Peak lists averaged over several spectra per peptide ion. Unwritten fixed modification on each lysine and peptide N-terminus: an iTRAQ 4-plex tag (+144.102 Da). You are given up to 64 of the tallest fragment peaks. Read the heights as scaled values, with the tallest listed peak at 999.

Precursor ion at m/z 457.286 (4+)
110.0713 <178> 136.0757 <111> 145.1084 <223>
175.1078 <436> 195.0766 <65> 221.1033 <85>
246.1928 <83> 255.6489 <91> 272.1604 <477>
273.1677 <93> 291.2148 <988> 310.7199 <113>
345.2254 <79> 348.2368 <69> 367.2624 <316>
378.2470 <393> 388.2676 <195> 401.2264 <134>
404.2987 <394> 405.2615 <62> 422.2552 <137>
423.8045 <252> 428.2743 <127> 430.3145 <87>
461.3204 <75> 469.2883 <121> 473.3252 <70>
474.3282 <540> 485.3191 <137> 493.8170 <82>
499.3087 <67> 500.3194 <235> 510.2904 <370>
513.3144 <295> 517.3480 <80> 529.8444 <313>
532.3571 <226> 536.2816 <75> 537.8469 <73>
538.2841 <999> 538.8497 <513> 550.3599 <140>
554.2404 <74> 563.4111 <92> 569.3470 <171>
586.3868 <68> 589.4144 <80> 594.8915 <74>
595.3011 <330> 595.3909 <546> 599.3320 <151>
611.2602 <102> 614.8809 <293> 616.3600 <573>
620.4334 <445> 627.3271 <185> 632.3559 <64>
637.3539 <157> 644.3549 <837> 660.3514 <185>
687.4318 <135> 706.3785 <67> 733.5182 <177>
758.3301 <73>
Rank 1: QQHVIETLIGKK - 99%
Mods: only the fixed ones
Calculated monoisotopic mass: 1825.1151 Da
Cleavages seen: 11 of 11
Residues the ladder does not order: none
Peaks accounted for: imm. H at 110.07 | intact tag at 145.11 | b1 at 273.17 | y1 at 291.21 | y3 2+ at 310.72 | y4 2+ at 367.26 | b2 at 401.23 | y5 2+ at 423.80 | y6 2+ at 474.33 | a3 at 510.29 | y7-H2O 2+ at 529.84 | b3 at 538.28 | y7 2+ at 538.85 | y2 at 563.41 | y8-H2O 2+ at 586.39 | y8 2+ at 595.39 | y3 at 620.43 | b10 2+ at 632.36 | b4 at 637.35 | y4 at 733.52

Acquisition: The sample was obtained from Plasmodium falciparum. Fragmentation by HCD.